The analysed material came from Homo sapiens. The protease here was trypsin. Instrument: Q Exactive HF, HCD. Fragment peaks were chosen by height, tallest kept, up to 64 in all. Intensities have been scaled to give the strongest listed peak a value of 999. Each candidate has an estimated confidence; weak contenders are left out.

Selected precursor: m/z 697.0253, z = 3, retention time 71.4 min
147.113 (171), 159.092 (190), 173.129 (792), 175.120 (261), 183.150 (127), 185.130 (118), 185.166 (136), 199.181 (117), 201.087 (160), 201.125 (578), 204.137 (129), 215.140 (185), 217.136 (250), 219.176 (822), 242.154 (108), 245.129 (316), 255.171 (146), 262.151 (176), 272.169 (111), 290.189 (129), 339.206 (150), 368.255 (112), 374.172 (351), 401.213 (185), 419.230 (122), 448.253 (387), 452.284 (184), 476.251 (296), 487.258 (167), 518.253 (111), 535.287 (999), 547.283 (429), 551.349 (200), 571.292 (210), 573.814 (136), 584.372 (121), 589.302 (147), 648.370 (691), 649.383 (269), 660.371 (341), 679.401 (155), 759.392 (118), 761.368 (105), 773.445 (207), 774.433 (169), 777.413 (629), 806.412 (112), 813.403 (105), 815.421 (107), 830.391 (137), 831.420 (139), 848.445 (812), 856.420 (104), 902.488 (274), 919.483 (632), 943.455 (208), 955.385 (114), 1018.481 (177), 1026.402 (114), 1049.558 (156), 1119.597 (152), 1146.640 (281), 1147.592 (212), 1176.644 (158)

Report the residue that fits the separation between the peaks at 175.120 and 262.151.
They sit 87.031 apart, and that matches serine (S) (residue mass 87.032).

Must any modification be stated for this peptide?
The answer is no.

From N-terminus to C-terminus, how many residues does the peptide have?
Length: 20 residues.

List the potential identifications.
SLFSTAFSESLAAEISSVSR
ID confidence: 99%
Could also be: nothing close

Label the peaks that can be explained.
* 173.13 = a2
* 175.12 = y1
* 185.13 = int LA
* 201.09 = int AE
* 201.13 = b2
* 245.13 = y2-NH3
* 262.15 = y2
* 448.25 = y4
* 518.25 = b5-H2O
* 535.29 = y5
* 589.30 = b6-H2O
* 648.37 = y6
* 759.39 = y7-H2O
* 777.41 = y7
* 831.42 = y8-NH3
* 848.45 = y8
* 919.48 = y9
* 1119.60 = y11

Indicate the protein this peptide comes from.
Rab11 family-interacting protein 3 (RAB11FIP3, O75154), residues 698 to 717.

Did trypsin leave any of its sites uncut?
It has none.

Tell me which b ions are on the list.
b2.

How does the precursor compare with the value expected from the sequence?
Error +7.9 ppm vs. calculated m/z 697.0198.